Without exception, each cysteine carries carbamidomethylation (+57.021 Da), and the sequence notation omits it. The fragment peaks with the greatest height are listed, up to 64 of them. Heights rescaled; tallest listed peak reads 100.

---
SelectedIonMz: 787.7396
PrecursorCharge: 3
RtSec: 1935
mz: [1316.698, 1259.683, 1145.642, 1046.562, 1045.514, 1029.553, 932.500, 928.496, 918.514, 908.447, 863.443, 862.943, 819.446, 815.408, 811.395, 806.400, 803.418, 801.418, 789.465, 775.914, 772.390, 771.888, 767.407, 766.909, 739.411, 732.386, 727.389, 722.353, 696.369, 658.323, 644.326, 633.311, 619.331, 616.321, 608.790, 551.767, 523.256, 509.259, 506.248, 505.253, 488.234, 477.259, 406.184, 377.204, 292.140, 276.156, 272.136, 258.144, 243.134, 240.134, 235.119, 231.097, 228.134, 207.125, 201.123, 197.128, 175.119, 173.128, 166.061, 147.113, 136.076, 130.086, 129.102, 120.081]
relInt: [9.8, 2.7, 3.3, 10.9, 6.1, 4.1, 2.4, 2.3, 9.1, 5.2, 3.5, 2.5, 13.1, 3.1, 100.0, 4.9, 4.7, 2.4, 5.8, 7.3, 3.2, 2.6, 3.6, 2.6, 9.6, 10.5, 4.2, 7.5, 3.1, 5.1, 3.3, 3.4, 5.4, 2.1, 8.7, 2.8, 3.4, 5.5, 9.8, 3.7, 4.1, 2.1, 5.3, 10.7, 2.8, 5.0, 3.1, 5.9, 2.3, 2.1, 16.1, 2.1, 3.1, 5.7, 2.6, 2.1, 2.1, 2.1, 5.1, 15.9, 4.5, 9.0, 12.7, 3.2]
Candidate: (-17.03)-QLSLDRDPHGNVQVSLIETEK
Probability correct: 99%
Modified residues: cyclisation to pyroglutamate on the N-terminus | Formula: C101H165N29O36 | Cleavages seen: 15 of 20 | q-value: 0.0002 | Observed mass: 2360.197 Da | Order not fixed by the main ion series: Q1-R6
Fragment matches: 129.102: y1-H2O, 130.086: y1-NH3, 147.113: y1, 173.128: int. LS-CO, 197.128: a2, 201.123: int. LS, 207.125: int. PH-CO, 228.134: int. VQ, 231.097: int. ET, 235.119: int. PH, 243.134: int. IE, 258.144: y2-H2O, 272.136: int. DR, 276.156: y2, 292.140: int. PHG, 377.204: y3, 406.184: int. PHGN, 488.234: y4-H2O, 505.253: int. PHGNV, 506.248: y4, 523.256: b9^2+, 551.767: b10^2+, 608.790: b11^2+, 619.331: y5, 633.311: int. PHGNVQ, 658.323: b12^2+, 696.369: b6, 722.353: b13^2+, 727.389: y13^2+, 766.909: y14-H2O^2+, 767.407: y14-NH3^2+, 771.888: b14^2+, 772.390: b14^2+ M+1, 775.914: y14^2+, 806.400: b15-H2O^2+, 811.395: b7, 815.408: b15^2+, 819.446: y7, 862.943: b16-H2O^2+, 863.443: b16-H2O^2+ M+1, 908.447: b8, 918.514: y8, 928.496: b17^2+, 1029.553: y9-NH3, 1045.514: b9, 1145.642: y10, 1259.683: y11, 1316.698: y12

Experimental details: Enzymatic digestion was performed using trypsin. Spectra were acquired by HCD fragmentation; the instrument was Q Exactive HF.